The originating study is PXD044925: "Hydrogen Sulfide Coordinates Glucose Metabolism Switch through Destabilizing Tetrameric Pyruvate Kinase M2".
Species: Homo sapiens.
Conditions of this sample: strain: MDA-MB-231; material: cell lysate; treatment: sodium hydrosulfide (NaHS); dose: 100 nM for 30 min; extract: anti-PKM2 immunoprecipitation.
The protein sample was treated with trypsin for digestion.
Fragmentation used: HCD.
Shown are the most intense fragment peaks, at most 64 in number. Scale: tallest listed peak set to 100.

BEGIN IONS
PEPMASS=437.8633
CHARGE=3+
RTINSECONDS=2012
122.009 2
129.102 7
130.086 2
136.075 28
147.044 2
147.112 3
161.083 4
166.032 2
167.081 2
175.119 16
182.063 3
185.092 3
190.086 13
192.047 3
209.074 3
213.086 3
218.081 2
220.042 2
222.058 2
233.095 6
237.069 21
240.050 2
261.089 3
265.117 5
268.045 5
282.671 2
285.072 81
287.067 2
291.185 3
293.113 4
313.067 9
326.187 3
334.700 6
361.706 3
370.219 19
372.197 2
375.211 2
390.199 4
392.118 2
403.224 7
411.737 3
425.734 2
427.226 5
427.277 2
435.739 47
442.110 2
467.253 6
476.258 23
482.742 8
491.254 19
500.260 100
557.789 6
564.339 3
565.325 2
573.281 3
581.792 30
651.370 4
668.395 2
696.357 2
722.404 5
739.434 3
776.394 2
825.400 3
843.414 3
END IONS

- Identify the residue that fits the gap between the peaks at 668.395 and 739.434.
  A gap of 71.039 fits alanine (A), residue mass 71.037.

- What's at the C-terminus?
  Residue: arginine (R).

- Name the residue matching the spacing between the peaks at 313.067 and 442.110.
  Measured gap 129.043 versus residue mass 129.043: a match to glutamate (E).

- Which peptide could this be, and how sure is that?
  C[Methylthio]YEMASHLRR
Assignment confidence: 0.99
Also possible: none in contention

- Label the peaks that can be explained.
  500.260: y8^2; 285.072: a2; 435.739: y7^2; 581.792: y9^2; 136.075: Y immonium; 491.254: y8-H2O^2; 370.219: y6^2; 175.119: y1; 313.067: b2; 334.700: y5^2; 233.095: internal EM-CO; 722.404: y6-NH3; 427.226: y7-NH3^2; 265.117: internal YE-CO; 651.370: y5-NH3; 293.113: internal YE; 573.281: y9-NH3^2; 291.185: y4^2; 326.187: y5-NH3^2; 361.706: y6-NH3^2; 739.434: y6; 261.089: internal EM; 564.339: y4-NH3; 282.671: y4-NH3^2; 122.009: a1; 427.277: y3-NH3; 668.395: y5; 442.110: b3

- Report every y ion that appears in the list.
  y1, y4, y5, y6, y7, y8 and y9.

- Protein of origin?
  Profilin-1 (PFN1, P07737), residues 128 to 137.

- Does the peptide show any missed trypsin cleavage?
  Total missed: 1 (after R9).

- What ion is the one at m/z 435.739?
  The peak at m/z 435.739 belongs to y7^2, i.e. the last 7 residues (MASHLRR), charge 2+.